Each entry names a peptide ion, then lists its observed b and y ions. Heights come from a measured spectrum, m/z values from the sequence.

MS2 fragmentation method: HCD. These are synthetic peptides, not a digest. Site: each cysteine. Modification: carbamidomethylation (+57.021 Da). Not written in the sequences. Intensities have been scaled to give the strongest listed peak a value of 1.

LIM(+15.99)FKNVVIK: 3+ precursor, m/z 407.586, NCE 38
147.113	1.00 y1
227.175	0.14 b2
260.197	0.58 y2
325.191	0.05 b5++
350.739	0.04 y6++
359.265	0.19 y3
374.211	0.11 b3
458.334	0.08 y4
497.791	0.06 y8++
521.279	0.01 b4
572.377	0.11 y5
649.374	0.01 b5
700.472	0.14 y6
763.417	0.03 b6
847.540	0.09 y7
862.486	0.01 b7
994.575	0.01 y8

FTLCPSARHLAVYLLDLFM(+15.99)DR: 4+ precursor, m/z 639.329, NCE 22
175.119	0.03 y1
249.123	0.06 b2
290.146	0.05 y2
292.628	0.13 y4++
349.171	0.20 y5++
406.684	0.14 y6++
437.181	0.28 y3
451.908	0.02 b12+++
463.226	0.14 y7++
506.262	0.12 b13+++
519.768	0.02 y8++
522.238	0.02 b4
543.957	0.13 b14+++
581.652	0.05 b15+++
584.250	0.88 y4
592.306	0.01 b10++
619.994	0.46 b16+++
627.824	0.05 b11++
657.689	0.05 b17+++
677.358	0.21 b12++
678.359	0.09 y17+++
697.334	0.28 y5
706.712	0.02 b18+++
731.703	0.01 y18+++
755.723	0.02 b19+++
758.890	0.71 b13++
769.398	0.06 y19+++
812.361	0.67 y6
815.432	1.00 b14++
871.974	0.16 b15++
925.445	0.14 y7
929.488	0.84 b16++
986.030	0.09 b17++
1038.529	0.02 y8

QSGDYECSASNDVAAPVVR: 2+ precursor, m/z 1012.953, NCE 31
175.119	0.24 y1
274.187	0.08 y2
388.146	0.03 b4
470.309	1.00 y4
541.346	0.43 y5
612.383	0.52 y6
680.252	0.05 b6
711.451	0.26 y7
826.478	0.13 y8
940.521	0.18 y9
1027.553	0.53 y10
1098.590	0.26 y11
1185.622	0.43 y12
1345.653	0.38 y13
1474.695	0.05 y14

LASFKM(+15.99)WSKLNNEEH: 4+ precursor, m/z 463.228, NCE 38
156.077	1.00 y1
185.128	0.13 b2
272.160	0.01 b3
285.119	0.16 y2
414.162	0.05 y3
442.217	0.05 y7++
477.894	0.03 y11+++
485.733	0.05 y8++
526.917	0.01 y12+++
528.205	0.10 y4
555.928	0.02 y13+++
578.773	0.05 y9++
642.248	0.18 y5
652.290	0.06 y10++
716.338	0.03 y11++
755.332	0.17 y6
883.427	0.04 y7
970.459	0.08 y8
1156.538	0.03 y9
1303.574	0.01 y10